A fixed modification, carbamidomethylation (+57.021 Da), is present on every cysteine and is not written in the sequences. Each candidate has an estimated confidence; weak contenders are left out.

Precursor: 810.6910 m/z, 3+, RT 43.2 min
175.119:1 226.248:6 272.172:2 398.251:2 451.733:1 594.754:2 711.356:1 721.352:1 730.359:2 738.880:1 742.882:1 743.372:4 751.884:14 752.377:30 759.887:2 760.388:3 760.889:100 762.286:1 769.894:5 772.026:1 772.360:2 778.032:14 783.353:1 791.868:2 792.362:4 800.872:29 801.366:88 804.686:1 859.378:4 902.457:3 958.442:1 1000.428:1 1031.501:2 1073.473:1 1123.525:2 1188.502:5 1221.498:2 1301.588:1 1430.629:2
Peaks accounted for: 451.733 [y8-H3PO4++] | 594.754 [b10++] | 778.032 [precursor-H3PO4+++] | 804.686 [precursor-H2O+++] | 859.378 [b7] | 902.457 [y8-H3PO4] | 958.442 [b8] | 1000.428 [y8] | 1031.501 [y9-H3PO4] | 1073.473 [b9] | 1188.502 [b10] | 1301.588 [b11] | 1430.629 [b12]
First choice: IRTDDEEVDDLETAS(+79.97)QEKEK (prob. 60%); alternatively IRTDDEEVDDLET(+79.97)ASQEKEK (prob. 30%)
These differ only in where the modification sits.
Precursor neutral mass: 2429.051 Da

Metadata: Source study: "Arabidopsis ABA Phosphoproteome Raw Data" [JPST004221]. The origin of the sample is Arabidopsis thaliana. Sample conditions: strain: Col-0; genotype: wild type; material: root; treatment: abscisic acid (ABA); dose: 50 µM; time: 0 min; extract: phosphopeptide enrichment (HAMMOC). The digesting enzyme was trypsin. Spectra were acquired by HCD fragmentation; the instrument was Q Exactive.